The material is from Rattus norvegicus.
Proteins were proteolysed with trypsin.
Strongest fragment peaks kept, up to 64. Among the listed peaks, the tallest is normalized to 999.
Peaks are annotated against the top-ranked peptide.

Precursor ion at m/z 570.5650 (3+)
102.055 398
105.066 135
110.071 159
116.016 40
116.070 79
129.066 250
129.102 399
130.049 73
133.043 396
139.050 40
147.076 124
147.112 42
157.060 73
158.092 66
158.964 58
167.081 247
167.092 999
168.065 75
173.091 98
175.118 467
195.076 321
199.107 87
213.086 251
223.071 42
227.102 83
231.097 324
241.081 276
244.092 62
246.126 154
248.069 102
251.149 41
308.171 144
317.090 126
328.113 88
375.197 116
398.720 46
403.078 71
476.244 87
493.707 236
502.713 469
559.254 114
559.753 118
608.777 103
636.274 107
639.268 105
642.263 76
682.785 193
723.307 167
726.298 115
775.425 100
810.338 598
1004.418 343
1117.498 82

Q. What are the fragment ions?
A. 175.118 y1 +R, 375.197 y3 +AE, 476.244 y4 +T, 636.274 y5 +C(+57.02), 723.307 y6 +S, 810.338 y7 +S, 1004.418 y8 +H(+57.02), 502.713 y8(2+), 1117.498 y9 +I, 559.254 y9(2+), 639.268 y10(2+) +C(+57.02), 682.785 y11(2+) +S, 726.298 y12(2+) +S, 158.092 y1-17, 493.707 y8-18(2+), 241.081 b2-18, 328.113 b3-18, 102.055 a1, 231.097 a2, 173.091 internal-TA, 248.069 internal-SC(+57.02), 308.171 internal-IH(+57.02), 110.071 immonium H, 133.043 immonium C(cam), 559.753 y9(2+) M+1

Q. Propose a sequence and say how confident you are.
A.
* EESSC(+57.02)IH(+57.02)SSC(+57.02)TAER [highly likely, 90%]

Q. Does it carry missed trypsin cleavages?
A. No missed sites.

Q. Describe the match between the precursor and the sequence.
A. The computed m/z is 570.5666; the error is therefore -2.9 ppm.

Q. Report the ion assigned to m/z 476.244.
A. m/z: 476.244 | Ion: y4 | Description: the last 4 residues (TAER), charge 1+

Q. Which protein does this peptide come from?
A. Alpha-1-inhibitor 3 (A1i3, P14046), residues 425 to 438 (shared; other genes: 2).